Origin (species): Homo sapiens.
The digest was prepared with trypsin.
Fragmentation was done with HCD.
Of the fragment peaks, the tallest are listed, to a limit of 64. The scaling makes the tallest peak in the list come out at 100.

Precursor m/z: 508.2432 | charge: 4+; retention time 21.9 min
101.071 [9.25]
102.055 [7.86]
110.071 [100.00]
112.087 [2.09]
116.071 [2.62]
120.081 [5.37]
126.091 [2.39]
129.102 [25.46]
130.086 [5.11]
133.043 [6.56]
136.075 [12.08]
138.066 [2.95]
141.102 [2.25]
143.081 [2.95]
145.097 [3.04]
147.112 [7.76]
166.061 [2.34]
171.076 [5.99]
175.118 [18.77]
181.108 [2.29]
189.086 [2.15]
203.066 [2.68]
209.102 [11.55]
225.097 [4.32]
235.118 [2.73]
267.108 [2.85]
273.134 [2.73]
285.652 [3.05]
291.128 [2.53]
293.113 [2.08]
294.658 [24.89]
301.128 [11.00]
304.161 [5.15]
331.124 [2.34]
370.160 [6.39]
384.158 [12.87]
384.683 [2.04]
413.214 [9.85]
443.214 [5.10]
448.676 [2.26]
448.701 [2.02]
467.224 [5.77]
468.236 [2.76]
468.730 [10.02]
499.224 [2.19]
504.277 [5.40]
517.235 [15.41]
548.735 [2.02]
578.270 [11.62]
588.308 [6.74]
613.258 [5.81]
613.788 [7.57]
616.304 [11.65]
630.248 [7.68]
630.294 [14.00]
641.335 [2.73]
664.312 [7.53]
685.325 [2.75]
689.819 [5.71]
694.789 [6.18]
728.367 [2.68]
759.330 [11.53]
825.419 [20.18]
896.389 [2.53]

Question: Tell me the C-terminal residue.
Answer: Arginine, written R.

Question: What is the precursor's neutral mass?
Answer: Subtract 1.00728 from the m/z and multiply the result by 4: 2028.944 Da.

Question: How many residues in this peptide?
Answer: Number of residues: 19.

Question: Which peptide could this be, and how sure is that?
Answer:
1. SGRESVSTASDQPSHSLER: 99%

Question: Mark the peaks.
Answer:
y1+	175.118
y2+	304.161
y4+	504.277
y5+	641.335
y6+	728.367
y7+	825.419
y7++	413.214
y10++	578.270
y11++	613.788
y12++	664.312
y12+++	443.214
b5+	517.235
b6+	616.304
y8-H2O++	468.236
y8-NH3++	468.730
b5-H2O+	499.224
b7-H2O+	685.325
a6+	588.308
int(ST-H2O)	171.076
int(ST)	189.086
int(SD)	203.066
int(SH)	225.097
int(SDQ)	331.124
int(HSLE)	467.224
immonium Q	101.071
immonium E	102.055
immonium H	110.071
immonium R-NH3	112.087

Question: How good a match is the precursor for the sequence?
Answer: By calculation the m/z is 508.2438, which means an error of -1.2 ppm.

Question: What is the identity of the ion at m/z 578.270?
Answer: The peak at m/z 578.270 is assigned to y10++, which represents the last 10 residues (SDQPSHSLER), charge 2+.

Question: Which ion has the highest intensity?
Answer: The ion immonium H accounts for m/z 110.071: the immonium ion of histidine.

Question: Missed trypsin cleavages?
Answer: 1 missed: after R3.